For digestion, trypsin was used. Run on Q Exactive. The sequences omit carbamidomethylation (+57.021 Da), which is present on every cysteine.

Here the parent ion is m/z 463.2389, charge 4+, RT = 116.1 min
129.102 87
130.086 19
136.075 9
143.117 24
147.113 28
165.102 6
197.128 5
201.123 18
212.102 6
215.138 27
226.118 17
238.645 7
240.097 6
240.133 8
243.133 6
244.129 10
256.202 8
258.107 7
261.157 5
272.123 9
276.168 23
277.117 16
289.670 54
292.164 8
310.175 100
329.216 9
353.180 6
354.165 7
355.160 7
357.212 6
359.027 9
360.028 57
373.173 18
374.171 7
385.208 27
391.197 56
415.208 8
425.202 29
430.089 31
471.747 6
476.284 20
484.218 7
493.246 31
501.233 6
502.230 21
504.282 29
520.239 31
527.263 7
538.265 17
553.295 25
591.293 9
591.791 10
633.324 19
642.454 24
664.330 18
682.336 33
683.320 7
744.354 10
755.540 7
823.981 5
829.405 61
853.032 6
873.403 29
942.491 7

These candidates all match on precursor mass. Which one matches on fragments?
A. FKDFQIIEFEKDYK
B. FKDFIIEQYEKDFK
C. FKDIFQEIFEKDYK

Option C. Series b and y, matched ions: 10 for A, 6 for B and 12 for C.

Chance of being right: 0.99
Annotation:
129.102 y1-H2O
130.086 y1-NH3
136.075 immonium Y
147.113 y1
215.138 int EI-CO
240.097 int QE-H2O
243.133 int EI
244.129 b4-NH3²⁺
258.107 int QE
261.157 int IF
276.168 b2
277.117 int FE
292.164 y2-H2O
310.175 y2
355.160 int EKD-H2O
357.212 int KDI
373.173 int EKD
374.171 b3-NH3
391.197 b3
415.208 y6²⁺
425.202 y3
471.747 y7²⁺
476.284 a4
504.282 b4
520.239 int FEKD
527.263 y8-H2O²⁺
553.295 y4
591.293 y9-H2O²⁺
591.791 y9-NH3²⁺
664.330 y5-H2O
682.336 y5
829.405 y6
942.491 y7